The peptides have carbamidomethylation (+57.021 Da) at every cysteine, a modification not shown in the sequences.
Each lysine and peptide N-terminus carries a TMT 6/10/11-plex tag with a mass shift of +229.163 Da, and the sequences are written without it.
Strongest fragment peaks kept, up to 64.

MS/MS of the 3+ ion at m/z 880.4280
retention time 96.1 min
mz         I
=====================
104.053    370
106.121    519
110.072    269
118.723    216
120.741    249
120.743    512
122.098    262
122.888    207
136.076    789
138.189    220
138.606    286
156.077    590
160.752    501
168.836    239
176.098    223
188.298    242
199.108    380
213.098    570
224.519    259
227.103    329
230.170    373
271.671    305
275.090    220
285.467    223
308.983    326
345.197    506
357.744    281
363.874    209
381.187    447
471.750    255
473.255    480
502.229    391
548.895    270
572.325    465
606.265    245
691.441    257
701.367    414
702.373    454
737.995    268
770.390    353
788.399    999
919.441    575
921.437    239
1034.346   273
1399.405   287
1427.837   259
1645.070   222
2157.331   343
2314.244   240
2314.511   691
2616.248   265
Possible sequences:
1) DQVESMLTTYVFPEFQNPAGH (0.90)
Molecular formula: C116[13C]4H176N27[15N]O37S; Backbone bonds with an ion: 9 of 20; Organism: Drosophila melanogaster; Order not fixed by the main ion series: L7-N17, P18-A19
Peak assignments:
Imm-M 104.053
Imm-H 110.072
Imm-Y 136.076
y_1 156.077
y_2 213.098
whole tag 230.170
b_1 345.197
y_4 381.187
b_2 473.255
internal-PEFQ 502.229
b_3 572.325
y_6-NH3 606.265
b_4 701.367
b_5-H2O 770.390
b_5 788.399
b_6 919.441

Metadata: Species of origin: Drosophila melanogaster. Conditions of this sample: material: whole embryos; time: 3-5 h after egg laying (post-MZT); extract: iPOND streptavidin pull-down of EdU-labelled nascent chromatin; multiplexed conditions: EdU pulse and thymidine chase replicates. Proteins were subjected to digestion with trypsin. For these spectra the fragmentation method was HCD.